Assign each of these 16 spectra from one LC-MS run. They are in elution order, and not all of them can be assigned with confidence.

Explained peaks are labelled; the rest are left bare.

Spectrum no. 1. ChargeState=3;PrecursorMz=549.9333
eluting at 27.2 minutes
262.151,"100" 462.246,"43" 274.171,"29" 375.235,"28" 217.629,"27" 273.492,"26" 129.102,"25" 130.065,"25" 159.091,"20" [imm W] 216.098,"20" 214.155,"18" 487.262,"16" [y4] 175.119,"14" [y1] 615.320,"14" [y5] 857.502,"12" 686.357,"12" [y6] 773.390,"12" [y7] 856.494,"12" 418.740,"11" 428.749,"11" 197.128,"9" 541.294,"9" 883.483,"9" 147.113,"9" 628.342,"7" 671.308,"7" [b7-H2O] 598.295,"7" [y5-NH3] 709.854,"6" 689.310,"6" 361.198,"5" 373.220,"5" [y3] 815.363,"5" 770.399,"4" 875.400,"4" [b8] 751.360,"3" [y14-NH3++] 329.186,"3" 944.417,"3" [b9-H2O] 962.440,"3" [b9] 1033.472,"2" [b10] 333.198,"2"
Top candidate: EGTR[+14.0157]GSSWSAQNTPR, confident
Theoretical neutral mass: 1646.7761 Da | Cleavages seen: 6 of 14 | Species: Mus musculus

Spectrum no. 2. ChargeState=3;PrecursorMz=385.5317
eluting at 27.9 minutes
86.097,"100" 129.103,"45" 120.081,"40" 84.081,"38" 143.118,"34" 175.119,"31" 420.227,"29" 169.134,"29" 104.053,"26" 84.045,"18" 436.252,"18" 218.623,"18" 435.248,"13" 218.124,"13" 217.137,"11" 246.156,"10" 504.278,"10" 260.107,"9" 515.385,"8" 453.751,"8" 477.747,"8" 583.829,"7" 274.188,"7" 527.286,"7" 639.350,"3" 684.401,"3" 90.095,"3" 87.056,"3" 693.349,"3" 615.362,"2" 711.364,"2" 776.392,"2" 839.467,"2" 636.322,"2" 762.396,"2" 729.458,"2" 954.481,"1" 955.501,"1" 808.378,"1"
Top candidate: unidentified

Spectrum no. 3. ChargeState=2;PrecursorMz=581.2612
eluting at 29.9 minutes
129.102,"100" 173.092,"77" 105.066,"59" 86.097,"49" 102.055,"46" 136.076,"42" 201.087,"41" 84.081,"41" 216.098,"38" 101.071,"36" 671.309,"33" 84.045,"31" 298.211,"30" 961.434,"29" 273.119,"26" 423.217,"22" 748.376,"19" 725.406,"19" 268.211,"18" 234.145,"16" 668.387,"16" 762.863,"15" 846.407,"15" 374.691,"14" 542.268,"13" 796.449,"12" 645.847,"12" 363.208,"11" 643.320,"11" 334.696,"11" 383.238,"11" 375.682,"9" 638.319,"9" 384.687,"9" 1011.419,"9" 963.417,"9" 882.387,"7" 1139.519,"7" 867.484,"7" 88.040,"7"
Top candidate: no confident match
A peptide near this m/z would explain some peaks: QRQEEPPPGPQRPDPPASAAAGPGNPKR, charge 5, m/z 581.30; its peaks: b4 542.268, y6 668.387, b5 671.309, y7 725.406, y9 867.484

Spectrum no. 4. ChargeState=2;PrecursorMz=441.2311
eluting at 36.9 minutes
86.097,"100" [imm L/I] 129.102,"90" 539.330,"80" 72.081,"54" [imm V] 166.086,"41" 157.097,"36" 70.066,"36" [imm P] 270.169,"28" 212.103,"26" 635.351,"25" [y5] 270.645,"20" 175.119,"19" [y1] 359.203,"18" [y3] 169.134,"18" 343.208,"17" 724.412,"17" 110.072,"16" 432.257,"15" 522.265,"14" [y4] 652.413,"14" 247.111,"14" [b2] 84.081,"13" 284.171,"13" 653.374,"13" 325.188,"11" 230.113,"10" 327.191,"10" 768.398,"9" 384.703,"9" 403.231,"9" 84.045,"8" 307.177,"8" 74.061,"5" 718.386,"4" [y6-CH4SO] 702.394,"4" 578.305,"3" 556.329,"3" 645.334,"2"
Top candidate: VM[+15.9949]LYPSR, leaning

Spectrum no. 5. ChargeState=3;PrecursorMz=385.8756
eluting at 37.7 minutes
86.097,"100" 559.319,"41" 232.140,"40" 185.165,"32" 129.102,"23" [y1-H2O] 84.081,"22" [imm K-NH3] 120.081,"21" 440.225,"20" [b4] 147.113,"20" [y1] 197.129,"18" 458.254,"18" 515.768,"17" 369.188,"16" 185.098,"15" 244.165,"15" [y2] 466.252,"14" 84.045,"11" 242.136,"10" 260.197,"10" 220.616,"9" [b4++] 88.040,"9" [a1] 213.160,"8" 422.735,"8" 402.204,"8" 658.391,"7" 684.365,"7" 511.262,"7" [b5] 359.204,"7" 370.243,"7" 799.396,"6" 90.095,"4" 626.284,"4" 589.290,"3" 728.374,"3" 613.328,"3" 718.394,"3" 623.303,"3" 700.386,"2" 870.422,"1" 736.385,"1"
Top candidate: DARPASSAGVPK, leaning

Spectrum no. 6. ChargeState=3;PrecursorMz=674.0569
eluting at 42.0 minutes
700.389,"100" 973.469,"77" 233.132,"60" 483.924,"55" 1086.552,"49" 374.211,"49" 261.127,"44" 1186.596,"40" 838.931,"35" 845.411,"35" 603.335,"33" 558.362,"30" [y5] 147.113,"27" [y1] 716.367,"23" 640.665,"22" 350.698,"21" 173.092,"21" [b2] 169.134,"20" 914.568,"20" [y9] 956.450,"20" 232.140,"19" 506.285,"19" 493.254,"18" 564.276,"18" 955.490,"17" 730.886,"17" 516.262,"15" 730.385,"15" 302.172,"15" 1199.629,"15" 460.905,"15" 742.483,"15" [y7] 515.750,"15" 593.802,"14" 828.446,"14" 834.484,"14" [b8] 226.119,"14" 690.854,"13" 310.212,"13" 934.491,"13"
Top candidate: ATPR[+14.0157]PTPVNSATAALPSKVK, fairly confident
Theoretical neutral mass: 2019.1477 Da | Cleavages seen: 6 of 19 | Species: Mus musculus
Probably co-isolated: AEEQGAPRPLHPPPPPPVQPPPHPR, charge 4, m/z 674.61; its peaks: y4 506.285, y5 603.335, y6 700.389, y7 828.446, b11 1186.596

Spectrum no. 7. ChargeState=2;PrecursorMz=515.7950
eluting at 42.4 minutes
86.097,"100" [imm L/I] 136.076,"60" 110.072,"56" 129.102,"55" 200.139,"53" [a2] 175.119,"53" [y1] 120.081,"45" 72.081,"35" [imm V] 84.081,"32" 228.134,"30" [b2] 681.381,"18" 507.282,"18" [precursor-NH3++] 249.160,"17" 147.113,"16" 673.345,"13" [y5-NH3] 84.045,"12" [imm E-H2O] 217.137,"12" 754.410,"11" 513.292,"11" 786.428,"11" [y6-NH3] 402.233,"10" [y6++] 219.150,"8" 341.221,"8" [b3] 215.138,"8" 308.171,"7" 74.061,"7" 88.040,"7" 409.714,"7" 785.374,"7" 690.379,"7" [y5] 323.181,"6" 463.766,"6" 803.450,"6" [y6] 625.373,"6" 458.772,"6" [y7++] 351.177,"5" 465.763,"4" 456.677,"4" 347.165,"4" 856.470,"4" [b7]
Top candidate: NLIEVMRR, tentative

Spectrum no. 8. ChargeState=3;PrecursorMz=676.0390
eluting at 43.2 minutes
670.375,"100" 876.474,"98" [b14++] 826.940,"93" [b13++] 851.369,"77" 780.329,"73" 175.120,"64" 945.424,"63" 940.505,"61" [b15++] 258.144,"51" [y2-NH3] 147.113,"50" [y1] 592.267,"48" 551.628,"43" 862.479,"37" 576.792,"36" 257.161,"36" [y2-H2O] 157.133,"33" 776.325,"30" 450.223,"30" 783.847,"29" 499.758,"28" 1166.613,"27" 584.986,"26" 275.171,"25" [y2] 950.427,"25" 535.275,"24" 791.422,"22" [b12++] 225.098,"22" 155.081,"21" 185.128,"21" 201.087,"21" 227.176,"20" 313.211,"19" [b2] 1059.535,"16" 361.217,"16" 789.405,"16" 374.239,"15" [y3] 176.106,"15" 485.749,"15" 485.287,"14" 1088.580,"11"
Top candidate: RREEEEERQLLLAVQK, fairly confident
Theoretical neutral mass: 2025.0967 Da | Cleavages seen: 5 of 15 | Species: Mus musculus

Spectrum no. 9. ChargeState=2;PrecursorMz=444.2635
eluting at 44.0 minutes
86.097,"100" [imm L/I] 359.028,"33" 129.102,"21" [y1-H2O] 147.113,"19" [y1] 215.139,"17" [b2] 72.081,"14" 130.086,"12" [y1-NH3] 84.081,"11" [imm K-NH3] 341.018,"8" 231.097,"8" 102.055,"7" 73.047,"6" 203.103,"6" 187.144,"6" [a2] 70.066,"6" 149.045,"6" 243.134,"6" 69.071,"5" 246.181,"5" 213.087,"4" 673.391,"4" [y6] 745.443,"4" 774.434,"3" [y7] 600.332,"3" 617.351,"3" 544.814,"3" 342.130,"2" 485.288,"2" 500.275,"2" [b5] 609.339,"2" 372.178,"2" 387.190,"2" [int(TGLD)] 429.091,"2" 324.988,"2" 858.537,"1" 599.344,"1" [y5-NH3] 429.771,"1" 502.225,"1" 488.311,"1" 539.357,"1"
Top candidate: ITGLDLQK, tentative

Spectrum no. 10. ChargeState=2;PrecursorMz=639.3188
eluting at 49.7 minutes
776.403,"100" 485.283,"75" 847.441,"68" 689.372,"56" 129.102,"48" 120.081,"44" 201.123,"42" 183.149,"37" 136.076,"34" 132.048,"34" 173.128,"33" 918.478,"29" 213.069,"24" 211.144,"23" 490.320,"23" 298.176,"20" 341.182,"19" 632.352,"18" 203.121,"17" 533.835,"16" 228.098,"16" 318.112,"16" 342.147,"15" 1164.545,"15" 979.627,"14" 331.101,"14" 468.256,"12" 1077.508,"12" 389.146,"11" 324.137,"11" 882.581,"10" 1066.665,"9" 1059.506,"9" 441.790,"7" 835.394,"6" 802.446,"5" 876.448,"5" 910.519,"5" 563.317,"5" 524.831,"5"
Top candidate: unassigned

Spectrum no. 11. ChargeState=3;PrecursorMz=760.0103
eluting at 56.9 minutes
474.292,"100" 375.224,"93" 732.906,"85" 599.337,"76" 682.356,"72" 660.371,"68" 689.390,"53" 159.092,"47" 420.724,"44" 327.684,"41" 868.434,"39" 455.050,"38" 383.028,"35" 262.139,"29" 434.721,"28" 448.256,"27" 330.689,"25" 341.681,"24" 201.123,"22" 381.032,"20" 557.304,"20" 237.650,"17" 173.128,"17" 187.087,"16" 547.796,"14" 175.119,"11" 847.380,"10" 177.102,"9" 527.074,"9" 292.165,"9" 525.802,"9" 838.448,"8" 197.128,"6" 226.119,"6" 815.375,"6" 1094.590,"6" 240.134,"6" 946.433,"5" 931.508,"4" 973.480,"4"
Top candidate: not identified

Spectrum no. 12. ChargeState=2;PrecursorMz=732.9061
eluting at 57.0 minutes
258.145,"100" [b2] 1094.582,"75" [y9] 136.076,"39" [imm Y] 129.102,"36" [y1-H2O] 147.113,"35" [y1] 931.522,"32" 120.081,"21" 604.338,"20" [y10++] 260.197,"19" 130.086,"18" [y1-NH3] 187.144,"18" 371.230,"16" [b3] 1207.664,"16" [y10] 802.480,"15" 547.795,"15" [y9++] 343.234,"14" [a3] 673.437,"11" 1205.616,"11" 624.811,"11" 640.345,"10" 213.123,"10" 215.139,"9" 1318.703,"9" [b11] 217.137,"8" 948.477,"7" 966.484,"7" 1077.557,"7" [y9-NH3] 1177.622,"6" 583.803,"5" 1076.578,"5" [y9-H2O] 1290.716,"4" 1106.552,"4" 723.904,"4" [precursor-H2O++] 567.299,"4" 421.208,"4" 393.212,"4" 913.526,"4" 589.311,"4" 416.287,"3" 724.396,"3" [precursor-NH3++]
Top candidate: KEIEDLYSR[+14.0157]LGK, doubtful

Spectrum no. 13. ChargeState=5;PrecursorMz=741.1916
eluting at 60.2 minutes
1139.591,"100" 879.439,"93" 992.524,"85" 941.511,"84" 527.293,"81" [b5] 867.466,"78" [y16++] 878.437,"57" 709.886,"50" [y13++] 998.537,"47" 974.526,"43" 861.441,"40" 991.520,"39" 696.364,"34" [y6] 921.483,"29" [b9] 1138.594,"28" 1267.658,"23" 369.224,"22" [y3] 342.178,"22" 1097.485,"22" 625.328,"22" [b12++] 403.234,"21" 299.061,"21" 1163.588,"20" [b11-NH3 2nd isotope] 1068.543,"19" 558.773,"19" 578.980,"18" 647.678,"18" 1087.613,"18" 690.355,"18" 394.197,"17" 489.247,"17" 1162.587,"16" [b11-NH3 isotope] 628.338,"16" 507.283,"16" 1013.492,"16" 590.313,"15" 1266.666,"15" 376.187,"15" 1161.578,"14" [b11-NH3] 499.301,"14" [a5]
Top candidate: SRSPVPPAEKEAEKPAFFPAFPTEGPKLPTEPPR, tentative
Probably co-isolated: AAAQFLTSTWGAQK, charge 2, m/z 740.38; its peaks: b4 342.178, b5 489.247, y6 690.355, y8 878.437, y9 991.520, y10 1138.594

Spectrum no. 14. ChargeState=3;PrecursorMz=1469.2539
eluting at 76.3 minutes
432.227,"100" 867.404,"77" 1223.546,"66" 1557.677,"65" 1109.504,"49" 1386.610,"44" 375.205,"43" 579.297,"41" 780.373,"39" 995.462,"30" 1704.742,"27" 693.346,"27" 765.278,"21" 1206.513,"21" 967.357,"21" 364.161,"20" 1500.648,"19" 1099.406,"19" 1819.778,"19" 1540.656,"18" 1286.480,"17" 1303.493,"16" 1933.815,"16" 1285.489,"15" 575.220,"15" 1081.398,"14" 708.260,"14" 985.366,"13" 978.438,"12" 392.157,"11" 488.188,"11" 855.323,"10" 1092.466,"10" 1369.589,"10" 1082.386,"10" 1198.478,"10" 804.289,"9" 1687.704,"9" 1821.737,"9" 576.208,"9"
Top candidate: no confident match

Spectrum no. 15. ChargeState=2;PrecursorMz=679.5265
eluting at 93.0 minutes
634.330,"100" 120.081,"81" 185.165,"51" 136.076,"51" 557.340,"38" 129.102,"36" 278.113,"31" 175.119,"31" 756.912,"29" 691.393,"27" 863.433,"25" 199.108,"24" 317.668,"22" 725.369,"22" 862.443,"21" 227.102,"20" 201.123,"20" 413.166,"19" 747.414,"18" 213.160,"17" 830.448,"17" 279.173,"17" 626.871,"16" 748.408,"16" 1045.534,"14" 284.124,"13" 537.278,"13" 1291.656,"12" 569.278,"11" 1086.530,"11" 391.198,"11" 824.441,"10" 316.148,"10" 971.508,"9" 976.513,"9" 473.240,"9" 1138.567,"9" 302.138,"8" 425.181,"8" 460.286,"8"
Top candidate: unassigned
A peptide near this m/z would explain some peaks: KFDPFLDLSLDIPSQFR, charge 3, m/z 680.03; its peaks: y1 175.119, b3 391.198, y4 537.278, y5 634.330, y6 747.414, b6 748.408, y7 862.443, b7 863.433, b8 976.513, b11 1291.656

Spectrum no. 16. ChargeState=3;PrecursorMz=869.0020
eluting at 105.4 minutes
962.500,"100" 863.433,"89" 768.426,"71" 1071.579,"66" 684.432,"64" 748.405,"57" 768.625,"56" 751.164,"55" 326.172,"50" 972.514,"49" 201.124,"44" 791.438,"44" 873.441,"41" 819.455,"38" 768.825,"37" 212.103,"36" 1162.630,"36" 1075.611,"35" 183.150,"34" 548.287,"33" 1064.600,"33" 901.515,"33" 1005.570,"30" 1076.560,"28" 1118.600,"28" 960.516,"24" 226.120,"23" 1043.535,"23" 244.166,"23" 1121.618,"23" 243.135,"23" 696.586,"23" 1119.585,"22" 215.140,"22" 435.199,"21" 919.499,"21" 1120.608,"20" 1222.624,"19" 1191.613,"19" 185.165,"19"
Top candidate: unknown

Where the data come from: Taxon: Mus musculus. Sample details: material: nuclear extract; extract: GFP-trap immunoprecipitate. Proteolysis was carried out with trypsin. Instrument: Q Exactive HF-X; fragmentation: HCD.